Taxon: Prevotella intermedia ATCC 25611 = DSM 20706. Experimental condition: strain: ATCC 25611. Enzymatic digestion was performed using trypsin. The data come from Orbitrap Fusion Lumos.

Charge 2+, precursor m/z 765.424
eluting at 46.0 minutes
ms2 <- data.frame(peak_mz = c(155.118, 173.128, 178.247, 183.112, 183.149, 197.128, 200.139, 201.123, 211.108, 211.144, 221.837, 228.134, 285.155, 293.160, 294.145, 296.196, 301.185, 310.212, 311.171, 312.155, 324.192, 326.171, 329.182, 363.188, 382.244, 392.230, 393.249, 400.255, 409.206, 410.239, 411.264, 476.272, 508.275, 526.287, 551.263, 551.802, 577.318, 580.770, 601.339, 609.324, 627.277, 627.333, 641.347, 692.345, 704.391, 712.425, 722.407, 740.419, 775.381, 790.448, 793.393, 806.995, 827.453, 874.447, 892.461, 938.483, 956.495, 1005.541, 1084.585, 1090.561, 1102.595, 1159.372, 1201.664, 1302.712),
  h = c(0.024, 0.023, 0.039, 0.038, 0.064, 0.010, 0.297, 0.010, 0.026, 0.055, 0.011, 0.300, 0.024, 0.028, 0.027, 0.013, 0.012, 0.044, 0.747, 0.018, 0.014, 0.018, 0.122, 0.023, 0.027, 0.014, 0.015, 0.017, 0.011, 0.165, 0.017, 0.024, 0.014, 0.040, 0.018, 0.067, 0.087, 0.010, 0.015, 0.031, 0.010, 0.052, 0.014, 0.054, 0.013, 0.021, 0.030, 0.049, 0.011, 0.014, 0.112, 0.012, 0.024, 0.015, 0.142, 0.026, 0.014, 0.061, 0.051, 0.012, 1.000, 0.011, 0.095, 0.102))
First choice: NLTVPIVTDTLSEK
Match probability: 0.99
Mods: none
Formula: C67H116N16O24
Explained intensity: 87%
Cleavages seen: 10 of 13
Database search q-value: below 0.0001
Observed mass: 1528.833 Da
Ions assigned:
173.13 → TV-CO internal
183.11 → TV-H2O internal
183.15 → PI-CO internal
197.13 → VP internal
200.14 → a2+
201.12 → TV internal
211.11 → b2-NH3+
211.14 → PI internal
228.13 → b2+
301.19 → a3+
310.21 → VPI internal
311.17 → b3-H2O+
312.16 → b3-NH3+
329.18 → b3+
363.19 → y3+
410.24 → b4-H2O+
476.27 → y4+
508.28 → b5-NH3+
526.29 → PIVTD internal
551.80 → y10++
577.32 → y5+
601.34 → y11++
627.33 → PIVTDT internal
692.35 → y6+
775.38 → y7-H2O+
793.39 → y7+
874.45 → y8-H2O+
892.46 → y8+
1005.54 → y9+
1084.59 → y10-H2O+
1102.60 → y10+
1201.66 → y11+
1302.71 → y12+